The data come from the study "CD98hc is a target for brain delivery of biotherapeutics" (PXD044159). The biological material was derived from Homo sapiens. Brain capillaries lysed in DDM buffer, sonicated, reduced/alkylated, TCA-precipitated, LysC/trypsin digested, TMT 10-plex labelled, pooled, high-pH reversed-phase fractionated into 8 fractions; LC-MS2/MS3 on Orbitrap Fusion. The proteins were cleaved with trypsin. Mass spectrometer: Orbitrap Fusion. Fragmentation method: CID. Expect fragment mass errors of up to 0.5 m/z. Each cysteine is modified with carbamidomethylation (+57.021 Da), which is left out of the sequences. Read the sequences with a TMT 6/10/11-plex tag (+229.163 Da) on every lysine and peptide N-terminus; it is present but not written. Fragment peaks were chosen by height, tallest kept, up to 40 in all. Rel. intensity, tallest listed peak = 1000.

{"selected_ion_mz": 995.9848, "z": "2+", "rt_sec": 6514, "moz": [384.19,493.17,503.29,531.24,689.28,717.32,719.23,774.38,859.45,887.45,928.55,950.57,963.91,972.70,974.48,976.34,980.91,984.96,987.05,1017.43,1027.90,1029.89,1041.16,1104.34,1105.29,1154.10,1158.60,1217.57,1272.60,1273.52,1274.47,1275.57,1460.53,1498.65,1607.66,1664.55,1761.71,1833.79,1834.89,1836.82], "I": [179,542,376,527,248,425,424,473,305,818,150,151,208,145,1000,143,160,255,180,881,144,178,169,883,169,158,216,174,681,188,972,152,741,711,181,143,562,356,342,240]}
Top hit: PGFWGLSPSNPEGCTR, 0.99
Mods: only the fixed ones
Molecular formula: C85[13C]4H132N23[15N]O26S
Mass error: -1.0 ppm
Neutral mass: 1989.955 Da
What each peak is:
| m/z | ion |
|---|---|
| 384.19 | b2 |
| 493.17 | y4 |
| 503.29 | a3 |
| 531.24 | b3 |
| 689.28 | a4 |
| 717.32 | b4 |
| 719.23 | y6 |
| 774.38 | b5 |
| 859.45 | a6 |
| 887.45 | b6 |
| 974.48 | b7 |
| 987.05 | prec-H2O^2 |
| 1017.43 | y9 |
| 1104.34 | y10 |
| 1105.29 | y10+i |
| 1158.60 | b9 |
| 1217.57 | y11 |
| 1272.60 | b10 |
| 1273.52 | b10+i |
| 1274.47 | y12 |
| 1275.57 | y12+i |
| 1460.53 | y13 |
| 1498.65 | b12 |
| 1607.66 | y14 |
| 1664.55 | y15 |